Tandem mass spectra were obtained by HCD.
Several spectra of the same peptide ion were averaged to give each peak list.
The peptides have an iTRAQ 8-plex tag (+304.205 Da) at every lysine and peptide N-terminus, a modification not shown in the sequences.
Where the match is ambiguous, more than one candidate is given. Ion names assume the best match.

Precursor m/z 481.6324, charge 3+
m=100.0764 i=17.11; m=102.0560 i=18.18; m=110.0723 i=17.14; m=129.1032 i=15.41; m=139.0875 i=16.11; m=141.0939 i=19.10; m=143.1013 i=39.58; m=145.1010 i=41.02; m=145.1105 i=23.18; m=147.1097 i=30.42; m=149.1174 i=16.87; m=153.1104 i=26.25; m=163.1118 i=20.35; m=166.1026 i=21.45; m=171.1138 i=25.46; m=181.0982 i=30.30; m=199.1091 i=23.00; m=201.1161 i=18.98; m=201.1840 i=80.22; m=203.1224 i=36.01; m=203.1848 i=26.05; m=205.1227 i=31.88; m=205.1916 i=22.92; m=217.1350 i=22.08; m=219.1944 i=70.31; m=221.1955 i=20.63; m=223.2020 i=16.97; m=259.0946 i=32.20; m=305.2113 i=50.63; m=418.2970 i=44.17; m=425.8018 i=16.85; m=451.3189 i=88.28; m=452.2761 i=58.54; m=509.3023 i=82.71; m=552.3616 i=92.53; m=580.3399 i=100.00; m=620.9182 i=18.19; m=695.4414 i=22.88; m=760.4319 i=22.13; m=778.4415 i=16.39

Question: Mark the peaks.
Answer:
580.3399 b3
552.3616 y2
451.3189 y1
509.3023 b2
452.2761 b1
305.2113 intact tag
760.4319 b5-H2O
778.4415 b5

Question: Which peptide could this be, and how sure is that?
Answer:
1. FGAPTITK - firm